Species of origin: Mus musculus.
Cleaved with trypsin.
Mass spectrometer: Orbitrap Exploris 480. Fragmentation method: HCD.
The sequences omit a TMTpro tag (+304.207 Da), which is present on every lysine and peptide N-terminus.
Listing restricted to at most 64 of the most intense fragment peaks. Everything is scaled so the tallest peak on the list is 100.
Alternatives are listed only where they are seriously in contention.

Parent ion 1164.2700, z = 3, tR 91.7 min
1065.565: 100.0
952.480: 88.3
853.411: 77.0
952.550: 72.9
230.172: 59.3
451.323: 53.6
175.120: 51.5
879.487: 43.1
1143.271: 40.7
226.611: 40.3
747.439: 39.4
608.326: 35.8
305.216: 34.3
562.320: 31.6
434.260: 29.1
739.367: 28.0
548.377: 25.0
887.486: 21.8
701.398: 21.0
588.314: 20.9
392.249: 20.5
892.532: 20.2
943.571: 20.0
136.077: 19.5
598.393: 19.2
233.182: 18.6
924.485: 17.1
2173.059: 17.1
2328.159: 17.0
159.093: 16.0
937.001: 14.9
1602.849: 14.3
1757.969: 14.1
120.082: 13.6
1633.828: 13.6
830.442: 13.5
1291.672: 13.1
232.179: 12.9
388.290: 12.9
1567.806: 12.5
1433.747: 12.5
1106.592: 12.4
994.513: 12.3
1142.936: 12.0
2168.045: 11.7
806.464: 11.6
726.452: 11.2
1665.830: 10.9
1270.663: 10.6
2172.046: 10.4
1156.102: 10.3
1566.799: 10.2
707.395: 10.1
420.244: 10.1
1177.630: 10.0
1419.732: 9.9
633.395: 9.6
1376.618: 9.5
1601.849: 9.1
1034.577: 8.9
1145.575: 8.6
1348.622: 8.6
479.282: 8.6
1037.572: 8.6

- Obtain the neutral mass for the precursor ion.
  3489.788 Da, calculated as (m/z − 1.00728) × 3.

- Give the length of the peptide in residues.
  Peptide length = 25 residues.

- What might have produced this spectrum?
  EQPLDEEM[Oxidation]KEAFQNAYLELGGLGER
ID confidence: very high, 99%
Close rivals: none in contention

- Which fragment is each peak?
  {"y1": 175.120, "p-CH4SO+++ isotope": 1143.271, "intact tag": 305.216, "b2": 562.320, "b1": 434.260, "b5": 887.486, "y7": 701.398, "y6": 588.314, "Y immonium": 136.077, "F immonium": 120.082, "y8": 830.442, "y12": 1291.672, "y14 isotope": 1567.806, "y10": 1106.592, "p-CH4SO+++": 1142.936, "y14": 1566.799, "y11": 1177.630, "y13": 1419.732, "int. KEA": 633.395, "b7": 1145.575}

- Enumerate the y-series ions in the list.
  y1, y6, y7, y8, y10, y11, y12, y13 and y14.